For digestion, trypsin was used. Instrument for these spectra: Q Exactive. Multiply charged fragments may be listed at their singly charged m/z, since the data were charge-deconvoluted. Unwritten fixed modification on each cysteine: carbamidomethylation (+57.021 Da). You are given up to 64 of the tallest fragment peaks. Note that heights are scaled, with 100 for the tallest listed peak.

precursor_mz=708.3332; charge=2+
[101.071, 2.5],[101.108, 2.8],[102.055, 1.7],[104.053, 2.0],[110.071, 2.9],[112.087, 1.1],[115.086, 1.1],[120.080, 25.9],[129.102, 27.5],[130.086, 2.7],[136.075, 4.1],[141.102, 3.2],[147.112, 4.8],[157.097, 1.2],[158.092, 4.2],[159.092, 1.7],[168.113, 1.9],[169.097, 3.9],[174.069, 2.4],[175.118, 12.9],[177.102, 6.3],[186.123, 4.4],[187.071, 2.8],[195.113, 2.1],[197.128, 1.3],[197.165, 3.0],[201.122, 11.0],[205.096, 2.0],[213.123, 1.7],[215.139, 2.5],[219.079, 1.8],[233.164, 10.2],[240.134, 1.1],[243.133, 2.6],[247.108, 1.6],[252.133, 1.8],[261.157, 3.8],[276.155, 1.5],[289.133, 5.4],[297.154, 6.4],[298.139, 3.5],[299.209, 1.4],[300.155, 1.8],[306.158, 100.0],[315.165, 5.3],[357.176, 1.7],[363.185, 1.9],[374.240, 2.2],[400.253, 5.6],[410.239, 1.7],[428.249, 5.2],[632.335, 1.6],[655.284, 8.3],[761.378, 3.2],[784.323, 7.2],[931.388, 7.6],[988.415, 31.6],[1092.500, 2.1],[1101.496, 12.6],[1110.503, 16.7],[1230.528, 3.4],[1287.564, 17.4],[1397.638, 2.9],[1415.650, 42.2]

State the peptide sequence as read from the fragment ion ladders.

The precursor has m/z 708.3332 and charge 2+, which gives a neutral mass of 1414.652 Da.

For the y series, read from the C-terminus and start from water plus a proton (19.018):
y1 175.118: +156.100 = R
y2 306.158: +131.040 = M
y ion 655.284: +349.126 = tentatively W + Y, order unknown
y ion 784.323: +129.039 = E
y ion 931.388: +147.065 = F
y ion 988.415: +57.027 = G
y ion 1101.496: +113.081 = L/I
y ion 1230.528: +129.032 = E
y ion 1287.564: +57.036 = G
Taking the last y ion from MH+ leaves 128.10 = K

b series, N-terminal residue first, counted from a proton (1.007):
b2 186.123: +185.116 = tentatively G + K, order unknown
b3 315.165: +129.042 = E
b4 428.249: +113.084 = L/I
b6 632.335: +204.086 = tentatively F + G, order unknown
b7 761.378: +129.043 = E
b ion 1110.503: +349.125 = tentatively W + Y, order unknown
Last b ion to whole peptide (MH+, less water): 287.15 = tentatively M + R, or T + W, order unknown

Partial sequence: KGELGFE(349.125 Da)MR. Leu and Ile weigh the same, so both are written L.

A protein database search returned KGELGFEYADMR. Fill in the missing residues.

YAD accounts for the 349.125 gap (calc. 349.127).
Calculated mass 1414.655 Da; observed 1414.652 Da.

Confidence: very strong
Peaks accounted for: y2 (306.158), p (1415.650), y8 (988.415), Imm-F (120.080), y11 (1287.564), b10 (1110.503), y1 (175.118), y9 (1101.496), y5 (655.284), y7 (931.388), y6 (784.323), b3-H2O (297.154), internal-GF-CO (177.102), a4 (400.253), y2-NH3 (289.133), b3 (315.165), b4 (428.249), b2 (186.123), y1-NH3 (158.092), Imm-Y (136.075), b2-NH3 (169.097), b3-NH3 (298.139), y10 (1230.528), b7 (761.378), internal-GE (187.071), a1 (101.108), internal-EL (243.133), internal-EL-CO (215.139), b10-H2O (1092.500), internal-GF (205.096), Imm-M (104.053), b2-H2O (168.113), internal-GEL (300.155), internal-GELG (357.176), Imm-E (102.055), b4-H2O (410.239), b6 (632.335), Imm-R-NH3 (112.087)